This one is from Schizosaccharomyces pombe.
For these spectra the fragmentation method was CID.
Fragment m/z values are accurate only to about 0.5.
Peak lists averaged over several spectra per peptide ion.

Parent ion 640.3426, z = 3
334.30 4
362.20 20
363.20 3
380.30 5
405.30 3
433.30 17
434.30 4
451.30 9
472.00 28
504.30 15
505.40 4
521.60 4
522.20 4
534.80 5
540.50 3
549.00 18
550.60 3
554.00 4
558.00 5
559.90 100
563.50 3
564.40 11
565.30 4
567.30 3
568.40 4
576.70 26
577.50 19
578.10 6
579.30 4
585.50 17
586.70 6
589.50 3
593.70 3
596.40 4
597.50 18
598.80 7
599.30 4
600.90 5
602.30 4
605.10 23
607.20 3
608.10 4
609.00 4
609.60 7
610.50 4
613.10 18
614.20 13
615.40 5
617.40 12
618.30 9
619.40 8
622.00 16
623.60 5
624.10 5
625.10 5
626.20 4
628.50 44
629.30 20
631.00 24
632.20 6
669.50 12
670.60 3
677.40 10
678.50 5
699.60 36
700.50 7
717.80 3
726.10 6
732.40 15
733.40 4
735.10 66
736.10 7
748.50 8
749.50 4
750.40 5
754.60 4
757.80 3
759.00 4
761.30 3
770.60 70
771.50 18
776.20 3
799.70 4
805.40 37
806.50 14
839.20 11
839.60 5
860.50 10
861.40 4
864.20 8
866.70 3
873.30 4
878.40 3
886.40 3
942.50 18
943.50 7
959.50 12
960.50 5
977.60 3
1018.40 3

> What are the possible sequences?
EIHAALDQVHGAIIFER, firm, 99%

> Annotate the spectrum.
b3-H2O 362.20, b3-H2O iso1 363.20, b3 380.30, b4-H2O or y3-H2O 433.30, y3 or b4 451.30, y8(2+) 472.00, b5-H2O 504.30, b5-H2O iso1 505.40, b5 522.20, b10-H2O(2+) 549.00, y15(3+) 559.90, y4 564.40, y4 iso1 565.30, y10(2+) 585.50, y16(3+) 597.50, b6-H2O 617.40, b12(2+) 622.00, b13-H2O(2+) 669.50, y5 677.40, y12(2+) 699.60, b7-H2O 732.40, b7-H2O iso1 733.40, y13(2+) or b14(2+) 735.10, y6 748.50, y6 iso1 749.50, b7 750.40, y14(2+) 770.60, y7 805.40, y7 iso1 806.50, y15(2+) 839.20, b8 878.40, y8 942.50, y8 iso1 943.50, b9-H2O 959.50, b9-H2O iso1 960.50, b9 977.60

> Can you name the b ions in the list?
b3, b5, b7, b8, b9 and b12.